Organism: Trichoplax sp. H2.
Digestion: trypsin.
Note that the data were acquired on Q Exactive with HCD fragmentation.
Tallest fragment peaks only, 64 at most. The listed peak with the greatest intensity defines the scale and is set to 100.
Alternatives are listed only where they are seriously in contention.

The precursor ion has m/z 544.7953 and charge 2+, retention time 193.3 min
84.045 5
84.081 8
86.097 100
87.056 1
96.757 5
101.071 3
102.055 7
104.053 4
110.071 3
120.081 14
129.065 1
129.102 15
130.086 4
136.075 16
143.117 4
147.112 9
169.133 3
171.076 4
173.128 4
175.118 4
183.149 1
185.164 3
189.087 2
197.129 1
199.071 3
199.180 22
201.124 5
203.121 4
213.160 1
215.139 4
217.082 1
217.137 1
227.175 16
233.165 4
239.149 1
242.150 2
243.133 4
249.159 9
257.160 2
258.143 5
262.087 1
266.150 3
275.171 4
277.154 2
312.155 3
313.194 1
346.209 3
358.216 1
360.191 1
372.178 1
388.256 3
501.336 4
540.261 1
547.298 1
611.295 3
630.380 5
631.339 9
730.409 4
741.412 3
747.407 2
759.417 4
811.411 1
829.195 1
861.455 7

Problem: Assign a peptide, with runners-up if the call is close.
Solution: ESLEELLQK
Chance of being right: 0.99

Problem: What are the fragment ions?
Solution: 147.112 -> y1 +K, 275.171 -> y2 +Q, 388.256 -> y3 +L, 501.336 -> y4 +L, 630.380 -> y5 +E, 759.417 -> y6 +E, 217.082 -> b2 +ES, 129.102 -> y1-H2O, 130.086 -> y1-NH3, 257.160 -> y2-H2O, 258.143 -> y2-NH3, 741.412 -> y6-H2O, 199.071 -> b2-H2O, 312.155 -> b3-H2O, 102.055 -> a1, 189.087 -> a2, 173.128 -> internal SL-CO, 199.180 -> internal LL-CO, 201.124 -> internal SL, 215.139 -> internal LE-CO, 227.175 -> internal LL, 242.150 -> internal LQ, 243.133 -> internal LE, 372.178 -> internal LEE, 84.045 -> immonium E-H2O, 84.081 -> immonium K-NH3, 86.097 -> immonium L/I, 101.071 -> immonium Q